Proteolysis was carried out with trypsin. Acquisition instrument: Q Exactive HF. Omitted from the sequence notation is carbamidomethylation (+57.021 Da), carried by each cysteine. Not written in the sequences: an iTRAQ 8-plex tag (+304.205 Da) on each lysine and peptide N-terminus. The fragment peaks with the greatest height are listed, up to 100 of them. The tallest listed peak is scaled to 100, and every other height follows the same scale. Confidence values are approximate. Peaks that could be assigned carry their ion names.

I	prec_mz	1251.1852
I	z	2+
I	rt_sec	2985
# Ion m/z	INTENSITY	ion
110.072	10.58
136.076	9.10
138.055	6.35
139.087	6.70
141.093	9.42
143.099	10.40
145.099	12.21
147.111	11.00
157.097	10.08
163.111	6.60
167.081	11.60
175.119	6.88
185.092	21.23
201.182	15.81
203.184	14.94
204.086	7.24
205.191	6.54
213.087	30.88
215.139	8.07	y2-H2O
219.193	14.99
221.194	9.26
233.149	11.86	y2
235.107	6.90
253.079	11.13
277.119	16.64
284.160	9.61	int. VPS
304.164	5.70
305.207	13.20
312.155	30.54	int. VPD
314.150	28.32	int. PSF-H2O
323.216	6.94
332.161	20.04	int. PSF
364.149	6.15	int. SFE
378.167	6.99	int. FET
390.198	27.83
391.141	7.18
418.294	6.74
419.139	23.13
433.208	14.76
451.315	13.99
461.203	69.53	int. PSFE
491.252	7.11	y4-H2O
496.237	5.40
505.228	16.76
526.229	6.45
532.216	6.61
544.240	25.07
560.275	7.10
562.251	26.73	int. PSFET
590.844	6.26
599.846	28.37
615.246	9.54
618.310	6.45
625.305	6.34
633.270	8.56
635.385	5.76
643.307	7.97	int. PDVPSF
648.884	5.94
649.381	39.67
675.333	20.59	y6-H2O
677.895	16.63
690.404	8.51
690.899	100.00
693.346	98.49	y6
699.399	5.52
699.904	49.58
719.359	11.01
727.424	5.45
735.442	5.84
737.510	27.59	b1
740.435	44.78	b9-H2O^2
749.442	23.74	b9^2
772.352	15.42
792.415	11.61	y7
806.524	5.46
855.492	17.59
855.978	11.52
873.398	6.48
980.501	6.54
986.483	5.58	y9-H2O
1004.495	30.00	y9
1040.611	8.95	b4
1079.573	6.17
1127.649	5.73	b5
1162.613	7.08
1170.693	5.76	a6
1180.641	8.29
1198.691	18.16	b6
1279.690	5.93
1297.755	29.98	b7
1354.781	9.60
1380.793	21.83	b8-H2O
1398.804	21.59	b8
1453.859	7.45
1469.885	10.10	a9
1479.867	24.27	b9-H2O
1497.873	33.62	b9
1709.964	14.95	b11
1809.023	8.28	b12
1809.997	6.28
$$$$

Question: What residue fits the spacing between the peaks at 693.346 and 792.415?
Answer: For a gap of 99.069, the match is valine (V), with residue mass 99.068.

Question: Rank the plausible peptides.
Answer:
1. KSSESAVTVPDVPSFETL: 0.99

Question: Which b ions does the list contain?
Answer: b1, b4, b5, b6, b7, b8, b9, b11 and b12.

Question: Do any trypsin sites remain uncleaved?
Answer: After K1; 1 in total.